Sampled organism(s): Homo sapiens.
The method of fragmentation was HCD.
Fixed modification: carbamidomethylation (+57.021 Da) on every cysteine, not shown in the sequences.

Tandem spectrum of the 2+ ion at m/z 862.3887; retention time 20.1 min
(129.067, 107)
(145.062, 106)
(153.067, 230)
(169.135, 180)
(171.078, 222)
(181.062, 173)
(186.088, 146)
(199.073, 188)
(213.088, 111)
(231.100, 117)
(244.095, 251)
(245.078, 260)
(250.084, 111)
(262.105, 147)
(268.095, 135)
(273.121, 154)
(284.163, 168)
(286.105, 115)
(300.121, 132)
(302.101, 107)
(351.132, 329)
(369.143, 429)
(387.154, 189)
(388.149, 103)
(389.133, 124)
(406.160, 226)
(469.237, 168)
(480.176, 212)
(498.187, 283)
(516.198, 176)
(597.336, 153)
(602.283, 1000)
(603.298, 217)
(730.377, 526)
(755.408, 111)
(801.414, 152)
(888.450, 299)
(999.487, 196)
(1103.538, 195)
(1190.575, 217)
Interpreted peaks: y2 +QD (262.105), y4 +SG (406.160), y6 +PV (602.283), y7 +K (730.377), y8 +A (801.414), y9 +S (888.450), y11 +SQ (1103.538), y12 +S (1190.575), y2-H2O (244.095), y2-NH3 (245.078), y3-NH3 (302.101), y4-H2O (388.149), y4-NH3 (389.133), y10-NH3 (999.487), b2-H2O (199.073), b3-H2O (286.105), b4-H2O (387.154), b5-H2O (516.198), int. SG (145.062), int. GQ (186.088), int. TE-H2O (213.088), int. TE (231.100), int. SGQ (273.121), int. PVS (284.163)
Best match: ESSTESSQSAKPVSGQD
Conf.: confident, 99%
Other candidates: none found
Molecular formula: C67H110N20O33
Mass error: +4.9 ppm
Cleavages seen: 8 of 16
Neutral mass: 1722.763 Da